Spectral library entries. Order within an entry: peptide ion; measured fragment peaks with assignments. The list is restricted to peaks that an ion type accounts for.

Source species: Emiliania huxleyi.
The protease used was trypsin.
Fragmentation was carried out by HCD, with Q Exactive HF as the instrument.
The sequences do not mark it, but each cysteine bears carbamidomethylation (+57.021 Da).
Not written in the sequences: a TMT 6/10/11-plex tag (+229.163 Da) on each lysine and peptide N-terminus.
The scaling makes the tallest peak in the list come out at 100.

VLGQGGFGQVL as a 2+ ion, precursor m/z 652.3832
101.072 3 "Imm-Q"
120.081 100 "Imm-F"
132.102 4 "y1"
230.171 62 "cleaved tag"
231.171 6 "y2"
301.244 7 "a1"
329.239 16 "b1"
333.156 2 "FGQ internal"
442.323 14 "b2"
499.345 10 "b3"
599.409 3 "a4"
627.403 10 "b4"
684.425 6 "b5"
741.446 25 "b6"
860.521 3 "a7"
888.515 3 "b7"
Assignment confidence: 0.99

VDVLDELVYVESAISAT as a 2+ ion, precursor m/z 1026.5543
102.055 9 "y1-H2O"
136.076 75 "Imm-Y"
159.077 4 "SA internal"
173.092 13 "y2-H2O"
183.113 7 "IS-H2O internal"
191.103 2 "y2"
199.072 8 "ES-H2O internal"
201.124 11 "IS internal"
217.082 5 "ES internal"
227.066 2 "DE-H2O internal"
229.119 12 "LD internal"
230.170 14 "cleaved tag"
235.144 59 "VY-CO internal"
245.077 21 "DE internal"
254.150 6 "SAI-H2O internal"
260.124 14 "y3-H2O"
263.139 46 "VY internal"
272.161 2 "SAI internal"
301.244 2 "a1"
329.239 4 "b1"
358.161 4 "LDE internal"
373.208 2 "y4-H2O"
392.182 4 "YVE internal"
416.271 2 "a2"
444.266 22 "b2"
543.334 15 "b3"
656.418 27 "b4"
771.445 28 "b5"
900.488 100 "b6"
985.576 2 "a7"
1013.572 56 "b7"
1112.639 24 "b8"
Assignment confidence: 0.99

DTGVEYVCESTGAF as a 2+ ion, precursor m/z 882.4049
102.055 9 "Imm-E"
120.081 37 "Imm-F"
133.043 26 "Imm-C(cam)"
136.076 95 "Imm-Y"
159.077 35 "TG internal"
166.086 54 "y1"
228.098 25 "STG-H2O internal"
230.114 18 "TGA internal"
230.170 45 "cleaved tag"
237.124 12 "y2"
246.109 6 "STG internal"
260.106 8 "VC internal"
262.086 16 "CE-CO internal"
272.070 9 "CE-H2O internal"
290.081 39 "CE internal"
317.146 6 "STGA internal"
345.197 18 "b1"
359.102 16 "CES-H2O internal"
377.113 8 "CES internal"
418.250 6 "a2"
446.245 9 "b2"
503.267 33 "b3"
574.340 20 "a4"
602.335 43 "b4"
703.383 8 "a5"
731.378 100 "b5"
866.446 10 "a6"
894.441 74 "b6"
965.516 6 "a7"
993.510 28 "b7"
Assignment confidence: 0.99

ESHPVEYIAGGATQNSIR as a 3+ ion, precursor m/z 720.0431
110.072 8 "Imm-H"
136.076 12 "Imm-Y"
158.093 5 "y1-NH3"
169.134 59 "PV-CO internal"
175.119 23 "y1"
197.129 22 "PV internal"
230.170 100 "cleaved tag"
288.203 9 "y2"
292.156 22 "b3 2+"
293.114 4 "EY internal"
326.171 19 "PVE internal"
331.218 9 "a1"
340.682 15 "b4 2+"
359.213 24 "b1"
386.208 10 "y7-H2O 2+"
390.216 25 "b5 2+"
418.250 7 "a2"
428.235 6 "b2-H2O"
446.245 29 "b2"
454.738 70 "b6 2+"
489.235 8 "PVEY internal"
536.269 11 "b7 2+"
555.309 28 "a3"
565.294 10 "b3-H2O"
583.304 87 "b3"
846.443 4 "y8"
903.465 15 "y9"
974.502 19 "y10"
Assignment confidence: 0.99

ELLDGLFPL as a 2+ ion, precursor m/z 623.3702
102.055 1 "Imm-E"
120.081 27 "Imm-F"
217.134 3 "FP-CO internal"
229.155 100 "y2"
230.171 17 "cleaved tag"
245.129 2 "FP internal"
331.218 4 "a1"
359.213 12 "b1"
376.224 2 "y3"
444.302 2 "a2"
472.298 8 "b2"
585.381 5 "b3"
700.409 9 "b4"
757.430 10 "b5"
842.519 4 "a6"
870.515 3 "b6"
Assignment confidence: 0.99